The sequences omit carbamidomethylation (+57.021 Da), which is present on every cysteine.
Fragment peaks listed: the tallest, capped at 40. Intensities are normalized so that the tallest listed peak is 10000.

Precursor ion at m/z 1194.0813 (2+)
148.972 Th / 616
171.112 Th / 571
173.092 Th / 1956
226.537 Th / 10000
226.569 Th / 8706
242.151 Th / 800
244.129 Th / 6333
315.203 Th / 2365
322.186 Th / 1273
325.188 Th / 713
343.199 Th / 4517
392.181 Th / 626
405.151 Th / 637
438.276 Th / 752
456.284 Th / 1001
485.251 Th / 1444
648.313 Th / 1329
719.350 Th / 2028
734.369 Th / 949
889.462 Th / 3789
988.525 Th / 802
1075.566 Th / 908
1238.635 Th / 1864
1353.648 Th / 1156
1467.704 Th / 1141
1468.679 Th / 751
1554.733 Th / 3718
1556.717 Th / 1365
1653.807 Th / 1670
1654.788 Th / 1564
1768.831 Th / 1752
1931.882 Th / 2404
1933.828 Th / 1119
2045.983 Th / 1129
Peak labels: 322.186 is y2+; 485.251 is y3+; 648.313 is y4+; 719.350 is y5+; 889.462 is y7+; 988.525 is y8+; 1075.566 is y9+; 1238.635 is y10+; 1353.648 is y11+; 1467.704 is y12+; 1554.733 is y13+; 1653.807 is y14+; 1768.831 is y15+; 1931.882 is y16+; 173.092 is b2+; 244.129 is b3+; 343.199 is b4+; 456.284 is b5+; 734.369 is b7+; 325.188 is b4-H2O+; 438.276 is b5-H2O+; 315.203 is a4+; 171.112 is int AV; 242.151 is int AAV; 392.181 is int IYD
Possible peptides: {"TAAVIYDVSNDYSVGLAYYFR": "99%"}
Modified residues: none; Elemental formula: C111H159N25O34; Precursor error: -0.0 ppm; Backbone bonds with an ion: 17 of 20; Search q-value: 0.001; Species: Fervidobacterium islandicum; Neutral mass: 2386.148 Da; Residues the ladder does not order: T1-A2, G15-L16, F20-R21

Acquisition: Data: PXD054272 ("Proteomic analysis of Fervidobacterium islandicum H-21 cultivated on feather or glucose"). The biological source of the sample is Fervidobacterium islandicum. The sample: strain: H-21; genome: CP126499. Cleaved with trypsin. Source instrument: Orbitrap Exploris 480.